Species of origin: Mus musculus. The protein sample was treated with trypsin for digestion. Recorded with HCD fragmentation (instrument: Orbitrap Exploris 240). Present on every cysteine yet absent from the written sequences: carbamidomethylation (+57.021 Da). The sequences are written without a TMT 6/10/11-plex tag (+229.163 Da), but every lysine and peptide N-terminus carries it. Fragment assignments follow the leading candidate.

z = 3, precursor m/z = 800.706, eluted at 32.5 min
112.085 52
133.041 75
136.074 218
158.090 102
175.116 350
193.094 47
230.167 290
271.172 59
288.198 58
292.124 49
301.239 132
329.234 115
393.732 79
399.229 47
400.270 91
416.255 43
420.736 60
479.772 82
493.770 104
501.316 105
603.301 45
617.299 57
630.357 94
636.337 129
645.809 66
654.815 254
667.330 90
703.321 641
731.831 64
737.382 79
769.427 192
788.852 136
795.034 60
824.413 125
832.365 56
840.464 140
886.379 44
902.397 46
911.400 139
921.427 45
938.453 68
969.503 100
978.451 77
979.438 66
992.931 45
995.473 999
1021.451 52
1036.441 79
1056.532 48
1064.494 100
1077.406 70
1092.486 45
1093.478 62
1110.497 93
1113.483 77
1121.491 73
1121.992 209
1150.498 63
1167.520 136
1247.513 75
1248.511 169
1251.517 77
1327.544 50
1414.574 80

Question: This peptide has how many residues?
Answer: Its length is 20 residues.

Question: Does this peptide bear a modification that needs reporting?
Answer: Affirmative: deamidation on N11.

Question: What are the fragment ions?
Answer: 175.116 is y1+ +R, 288.198 is y2+ +I, 416.255 is y3+ +Q, 636.337 is y5+ +GY, 737.382 is y6+ +T, 824.413 is y7+ +S, 938.453 is y8+ +N, 995.473 is y9+ +G, 1110.497 is y10+ +N[+0.9840], 1167.520 is y11+ +G, 1327.544 is y12+ +C, 1414.574 is y13+ +S, 1036.441 is y19++, 329.234 is b1+ +V, 400.270 is b2+ +A, 501.316 is b3+ +T, 630.357 is b4+ +E, 393.732 is b5++ +R, 493.770 is b7++ +AE, 617.299 is b9++ +SC, 645.809 is b10++ +G, 703.321 is b11++ +N[+0.9840], 731.831 is b12++ +G, 788.852 is b13++ +N, 832.365 is b14++ +S, 911.400 is b16++ +TG, 992.931 is b17++ +Y, 158.090 is y1-NH3+, 271.172 is y2-NH3+, 399.229 is y3-NH3+, 921.427 is y8-NH3+, 978.451 is y9-NH3+, 1092.486 is y10-H2O+, 1093.478 is y10-NH3+, 1150.498 is y11-NH3+, 769.427 is b5-NH3+, 840.464 is b6-NH3+, 420.736 is b6-NH3++, 969.503 is b7-NH3+, 1056.532 is b8-NH3+, 902.397 is b16-H2O++, 301.239 is a1+, 795.034 is p-NH3+++, 292.124 is internal-YQ, 112.085 is imm R-NH3, 133.041 is imm C(cam), 136.074 is imm Y, 230.167 is intact tag

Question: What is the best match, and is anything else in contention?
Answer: {"VATERAESCGN[+0.9840]GNSTGYQIR": "high"}

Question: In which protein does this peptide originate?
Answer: ATP-dependent DNA/RNA helicase DHX36 (Dhx36, Q8VHK9), residues 269 to 288.

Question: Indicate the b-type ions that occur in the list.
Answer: b1, b2, b3, b4, b5, b7, b9, b10, b11, b12, b13, b14, b16 and b17.

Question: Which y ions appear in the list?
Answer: y1, y2, y3, y5, y6, y7, y8, y9, y10, y11, y12, y13 and y19.

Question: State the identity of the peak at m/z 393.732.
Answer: mz=393.732; ion=b5++; description=the first 5 residues (VATER), charge 2+